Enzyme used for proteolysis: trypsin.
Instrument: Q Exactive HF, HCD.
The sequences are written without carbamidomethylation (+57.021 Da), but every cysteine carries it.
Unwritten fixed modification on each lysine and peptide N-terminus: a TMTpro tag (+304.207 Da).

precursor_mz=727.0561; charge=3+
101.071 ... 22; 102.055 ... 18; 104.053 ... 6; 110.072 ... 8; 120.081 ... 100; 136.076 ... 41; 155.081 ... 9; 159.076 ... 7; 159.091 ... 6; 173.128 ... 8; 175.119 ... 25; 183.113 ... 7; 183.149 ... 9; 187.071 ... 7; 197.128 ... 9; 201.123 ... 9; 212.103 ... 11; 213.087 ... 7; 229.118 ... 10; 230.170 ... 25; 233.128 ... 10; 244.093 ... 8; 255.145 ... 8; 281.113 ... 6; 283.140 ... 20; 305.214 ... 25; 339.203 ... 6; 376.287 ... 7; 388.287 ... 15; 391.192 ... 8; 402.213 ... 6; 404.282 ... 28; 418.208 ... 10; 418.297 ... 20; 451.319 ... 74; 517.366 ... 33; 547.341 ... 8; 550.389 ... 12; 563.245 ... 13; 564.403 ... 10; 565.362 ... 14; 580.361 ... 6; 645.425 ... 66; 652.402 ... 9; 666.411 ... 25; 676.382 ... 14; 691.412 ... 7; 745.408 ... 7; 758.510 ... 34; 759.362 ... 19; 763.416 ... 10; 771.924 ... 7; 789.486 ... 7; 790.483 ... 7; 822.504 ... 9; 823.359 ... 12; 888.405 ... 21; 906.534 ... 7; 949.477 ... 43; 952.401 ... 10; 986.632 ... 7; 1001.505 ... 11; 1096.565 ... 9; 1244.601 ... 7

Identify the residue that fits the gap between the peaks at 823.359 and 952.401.
The gap is 129.042, which matches glutamate (E), residue mass 129.043.

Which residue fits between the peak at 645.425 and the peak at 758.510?
Taking the difference yields 113.085, in agreement with leucine or isoleucine (L/I), residue mass 113.084.

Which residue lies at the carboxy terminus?
The residue is arginine (R).

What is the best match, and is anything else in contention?
VLQILDQLEGEM[Oxidation]VSER - 0.99

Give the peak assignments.
175.119	y1 +R
391.192	y3 +SE
823.359	y7
952.401	y8 +E
404.282	b1 +V
517.366	b2 +L
645.425	b3 +Q
758.510	b4 +I
888.405	y8-CH4SO
759.362	y13-NH3++
376.287	a1
101.071	Q immonium
102.055	E immonium
104.053	M immonium
305.214	tag ion